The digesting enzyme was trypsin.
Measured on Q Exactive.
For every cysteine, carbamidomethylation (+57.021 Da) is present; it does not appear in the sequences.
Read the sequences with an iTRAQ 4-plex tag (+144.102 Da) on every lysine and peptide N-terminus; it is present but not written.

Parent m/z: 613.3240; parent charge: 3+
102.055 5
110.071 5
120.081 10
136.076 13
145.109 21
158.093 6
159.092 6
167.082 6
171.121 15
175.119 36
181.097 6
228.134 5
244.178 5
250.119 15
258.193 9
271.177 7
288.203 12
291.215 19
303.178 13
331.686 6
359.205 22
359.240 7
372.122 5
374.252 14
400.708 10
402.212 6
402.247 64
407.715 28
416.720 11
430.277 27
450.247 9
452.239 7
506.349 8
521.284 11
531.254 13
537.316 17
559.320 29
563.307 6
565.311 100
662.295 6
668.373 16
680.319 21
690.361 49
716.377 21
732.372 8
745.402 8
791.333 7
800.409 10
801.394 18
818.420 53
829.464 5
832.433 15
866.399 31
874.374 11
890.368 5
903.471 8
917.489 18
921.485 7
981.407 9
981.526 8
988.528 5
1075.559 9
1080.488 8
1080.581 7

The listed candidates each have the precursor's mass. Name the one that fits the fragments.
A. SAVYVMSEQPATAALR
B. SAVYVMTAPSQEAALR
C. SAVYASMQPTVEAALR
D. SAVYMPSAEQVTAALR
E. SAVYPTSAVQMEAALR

Choose E, SAVYPTSAVQMEAALR. Matched b and y ions stand at 7 for A, 8 for B, 8 for C, 7 for D and 14 for E.

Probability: 99%
What each peak is:
175.119 y1
288.203 y2
359.240 y3
430.277 y4
559.320 y5
690.361 y6
818.420 y7
917.489 y8
988.528 y9
1075.559 y10
303.178 b2
402.247 b3
565.311 b4
921.485 b8
158.093 y1-NH3
271.177 y2-NH3
800.409 y7-H2O
801.394 y7-NH3
400.708 y7-H2O 2+
450.247 y8-H2O 2+
745.402 b6-H2O
832.433 b7-H2O
903.471 b8-H2O
374.252 a3
537.316 a4
228.134 int(VQ)
102.055 E immonium
136.076 Y immonium
145.109 whole tag